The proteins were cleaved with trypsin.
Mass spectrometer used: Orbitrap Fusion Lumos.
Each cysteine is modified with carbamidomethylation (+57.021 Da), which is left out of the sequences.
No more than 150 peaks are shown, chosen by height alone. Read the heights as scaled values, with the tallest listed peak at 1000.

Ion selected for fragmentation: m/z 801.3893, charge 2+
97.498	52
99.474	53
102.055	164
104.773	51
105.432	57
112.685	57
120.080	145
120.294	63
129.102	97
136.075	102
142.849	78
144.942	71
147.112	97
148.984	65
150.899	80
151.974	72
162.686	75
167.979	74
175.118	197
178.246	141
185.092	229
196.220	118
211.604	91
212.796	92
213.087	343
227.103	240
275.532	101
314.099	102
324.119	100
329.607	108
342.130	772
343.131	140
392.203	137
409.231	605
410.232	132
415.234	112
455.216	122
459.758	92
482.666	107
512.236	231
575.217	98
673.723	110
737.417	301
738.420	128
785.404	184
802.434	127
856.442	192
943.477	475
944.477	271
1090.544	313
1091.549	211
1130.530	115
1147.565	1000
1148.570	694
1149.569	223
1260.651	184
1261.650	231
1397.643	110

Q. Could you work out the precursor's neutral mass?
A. From (m/z − 1.00728) × 2 we get 1600.764 Da.

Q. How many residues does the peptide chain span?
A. Peptide length = 14 residues.

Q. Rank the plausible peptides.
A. DPELGFSAYNVPHR
Confidence: 0.99

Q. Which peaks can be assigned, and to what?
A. y10+ (1147.565); b3+ (342.130); y10+ isotope (1148.570); y3+ (409.231); y8+ (943.477); b2+ (213.087); y9+ (1090.544); y8+ isotope (944.477); int PE (227.103); y11+ isotope (1261.650); b5+ (512.236); a2+ (185.092); y10+ 2nd isotope (1149.569); y9+ isotope (1091.549); y1+ (175.118); y7+ (856.442); y6+ (785.404); y11+ (1260.651); E immonium (102.055); F immonium (120.080); b3+ isotope (343.131); y3-NH3+ (392.203); y3+ isotope (410.232); b4+ (455.216); y10-NH3+ (1130.530); Y immonium (136.075); b3-H2O+ (324.119)